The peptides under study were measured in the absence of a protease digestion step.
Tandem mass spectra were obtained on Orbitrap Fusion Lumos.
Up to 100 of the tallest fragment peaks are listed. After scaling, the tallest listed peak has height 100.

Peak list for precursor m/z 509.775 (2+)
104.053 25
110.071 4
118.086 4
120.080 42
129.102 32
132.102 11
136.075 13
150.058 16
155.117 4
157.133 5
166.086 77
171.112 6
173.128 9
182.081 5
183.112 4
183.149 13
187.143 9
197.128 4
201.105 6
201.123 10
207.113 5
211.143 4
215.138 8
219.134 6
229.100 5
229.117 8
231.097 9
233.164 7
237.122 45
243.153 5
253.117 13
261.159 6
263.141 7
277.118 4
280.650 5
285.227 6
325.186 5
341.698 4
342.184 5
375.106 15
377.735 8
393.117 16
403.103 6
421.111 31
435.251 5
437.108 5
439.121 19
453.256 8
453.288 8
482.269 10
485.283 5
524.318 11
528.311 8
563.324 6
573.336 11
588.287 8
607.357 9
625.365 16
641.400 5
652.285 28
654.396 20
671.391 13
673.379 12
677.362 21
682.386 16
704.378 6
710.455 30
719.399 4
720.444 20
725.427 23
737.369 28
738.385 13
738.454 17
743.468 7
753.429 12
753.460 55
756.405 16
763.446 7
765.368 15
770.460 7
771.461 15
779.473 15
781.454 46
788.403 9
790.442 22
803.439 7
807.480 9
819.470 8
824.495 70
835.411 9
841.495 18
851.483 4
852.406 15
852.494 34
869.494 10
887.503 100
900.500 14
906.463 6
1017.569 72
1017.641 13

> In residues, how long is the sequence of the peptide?
9 residues long.

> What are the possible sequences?
1) MPINKATIM | 99%

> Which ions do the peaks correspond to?
104.053 immonium M | 150.058 y1 | 201.105 a2 | 229.100 b2 | 263.141 y2 | 342.184 b3 | 435.251 b8^2 | 563.324 y5 | 677.362 y6 | 738.385 b7-H2O | 756.405 b7 | 790.442 y7 | 841.495 a8 | 851.483 b8-H2O | 869.494 b8 | 887.503 y8

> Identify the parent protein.
ATP-dependent zinc metalloprotease YME1L1 (YME1L1, Q96TA2, Homo sapiens), residues 614 to 622.

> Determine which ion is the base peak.
m/z 887.503 corresponds to y8, i.e. the last 8 residues (PINKATIM), charge 1+.

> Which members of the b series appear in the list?
b2, b3, b7 and b8.